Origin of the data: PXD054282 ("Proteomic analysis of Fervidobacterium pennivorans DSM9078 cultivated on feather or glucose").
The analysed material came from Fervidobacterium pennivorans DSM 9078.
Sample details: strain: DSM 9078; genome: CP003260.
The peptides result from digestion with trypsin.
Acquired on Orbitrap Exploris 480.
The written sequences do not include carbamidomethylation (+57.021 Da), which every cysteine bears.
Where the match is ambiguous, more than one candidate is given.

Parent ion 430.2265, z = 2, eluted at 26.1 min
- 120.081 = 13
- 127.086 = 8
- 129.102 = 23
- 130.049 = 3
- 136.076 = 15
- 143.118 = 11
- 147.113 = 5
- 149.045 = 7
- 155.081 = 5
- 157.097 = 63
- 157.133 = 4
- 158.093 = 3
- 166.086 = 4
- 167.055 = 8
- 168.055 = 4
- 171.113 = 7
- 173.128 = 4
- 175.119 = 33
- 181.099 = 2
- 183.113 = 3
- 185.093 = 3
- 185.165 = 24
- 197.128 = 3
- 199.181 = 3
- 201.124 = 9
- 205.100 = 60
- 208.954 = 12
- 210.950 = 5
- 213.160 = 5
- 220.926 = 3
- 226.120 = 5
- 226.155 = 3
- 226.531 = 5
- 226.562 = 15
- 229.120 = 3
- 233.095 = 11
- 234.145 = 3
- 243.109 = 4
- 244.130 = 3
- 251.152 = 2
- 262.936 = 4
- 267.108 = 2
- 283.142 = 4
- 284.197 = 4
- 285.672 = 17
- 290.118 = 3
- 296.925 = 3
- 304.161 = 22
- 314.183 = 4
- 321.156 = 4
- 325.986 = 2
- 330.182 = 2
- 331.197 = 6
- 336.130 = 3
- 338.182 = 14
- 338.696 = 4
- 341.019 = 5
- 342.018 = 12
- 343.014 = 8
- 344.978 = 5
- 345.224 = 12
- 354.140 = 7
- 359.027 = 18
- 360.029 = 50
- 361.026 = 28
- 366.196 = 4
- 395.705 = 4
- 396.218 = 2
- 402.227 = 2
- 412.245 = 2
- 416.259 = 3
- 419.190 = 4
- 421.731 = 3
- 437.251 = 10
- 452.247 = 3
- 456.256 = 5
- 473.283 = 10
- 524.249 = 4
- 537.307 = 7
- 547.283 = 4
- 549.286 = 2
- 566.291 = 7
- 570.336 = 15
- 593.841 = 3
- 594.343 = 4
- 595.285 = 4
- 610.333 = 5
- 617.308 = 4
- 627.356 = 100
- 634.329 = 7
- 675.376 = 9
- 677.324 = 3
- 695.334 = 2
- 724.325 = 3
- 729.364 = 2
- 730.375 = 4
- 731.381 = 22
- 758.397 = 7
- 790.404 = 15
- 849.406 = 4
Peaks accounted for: 175.119 -> y1 +R | 345.224 -> y3 +GL | 473.283 -> y4 +Q | 570.336 -> y5 +P | 285.672 -> y5 2+ | 627.356 -> y6 +G | 314.183 -> y6 2+ | 758.397 -> y7 +M | 233.095 -> b2 +TM | 290.118 -> b3 +G | 158.093 -> y1-NH3 | 456.256 -> y4-NH3 | 610.333 -> y6-NH3 | 205.100 -> a2 | 283.142 -> GPQ internal
Shortlist:
  TMGPQGLR	0.99
Mods: none | Precursor mass error: +0.3 ppm | Intensity explained: 31% | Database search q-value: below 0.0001 | Protein: Probable glycine dehydrogenase (decarboxylating) subunit 1 (gcvPA, H9UCE7) | Location: 344-351 | Species: Fervidobacterium pennivorans | Specificity: one end was not made by the enzyme | Residues the ladder does not order: G6-L7